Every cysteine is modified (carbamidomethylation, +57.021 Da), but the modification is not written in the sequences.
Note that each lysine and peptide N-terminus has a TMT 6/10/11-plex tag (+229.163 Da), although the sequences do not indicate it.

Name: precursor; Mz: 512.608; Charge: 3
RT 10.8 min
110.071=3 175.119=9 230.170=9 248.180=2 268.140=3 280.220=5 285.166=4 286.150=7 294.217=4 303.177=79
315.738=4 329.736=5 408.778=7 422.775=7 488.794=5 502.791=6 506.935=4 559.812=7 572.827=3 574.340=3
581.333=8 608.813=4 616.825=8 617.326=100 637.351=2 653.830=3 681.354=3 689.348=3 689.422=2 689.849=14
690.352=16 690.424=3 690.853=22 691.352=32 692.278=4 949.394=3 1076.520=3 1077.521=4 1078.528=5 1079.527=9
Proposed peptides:
  KAWCNDQR [99%]
Mods: only the fixed ones; Bond coverage: 7 of 7; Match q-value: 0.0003; From protein: DUF7707 domain-containing protein (CTHT_0056530, G0SCA5); Location: 34-41; Organism: Chaetomium thermophilum; Residues the ladder does not order: none
Labelled peaks:
110.071=3[unknown] 175.119=9[y(1)+] 230.170=9[cleaved tag] 248.180=2[unknown] 268.140=3[unknown] 280.220=5[unknown] 285.166=4[y(2)-H2O+] 286.150=7[y(2)-NH3+] 294.217=4[b(1)++] 303.177=79[y(2)+]
315.738=4[unknown] 329.736=5[b(2)++] 408.778=7[unknown] 422.775=7[b(3)++] 488.794=5[unknown] 502.791=6[b(4)++] 506.935=4[p-NH3+++] 559.812=7[b(5)++] 572.827=3[unknown] 574.340=3[unknown]
581.333=8[unknown] 608.813=4[b(6)-NH3++] 616.825=8[unknown] 617.326=100[b(6)++] 637.351=2[unknown] 653.830=3[unknown] 681.354=3[b(7)++] 689.348=3[unknown] 689.422=2[unknown] 689.849=14[unknown]
690.352=16[unknown] 690.424=3[unknown] 690.853=22[unknown] 691.352=32[unknown] 692.278=4[y(5)+] 949.394=3[y(7)+] 1076.520=3[unknown] 1077.521=4[unknown] 1078.528=5[unknown] 1079.527=9[unknown]

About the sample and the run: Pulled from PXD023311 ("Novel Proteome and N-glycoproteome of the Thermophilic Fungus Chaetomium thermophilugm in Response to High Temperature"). The sample was taken from Thermochaetoides thermophila. Conditions of this sample: strain: CGMCC 3.17990; material: mycelium; medium: CCM medium; time: 3 days growth; temperature: 30, 50 and 55 °C mixed in one TMT set; fraction: 18. Cleavage enzyme: trypsin. Instrument: Q Exactive Plus; fragmentation: HCD.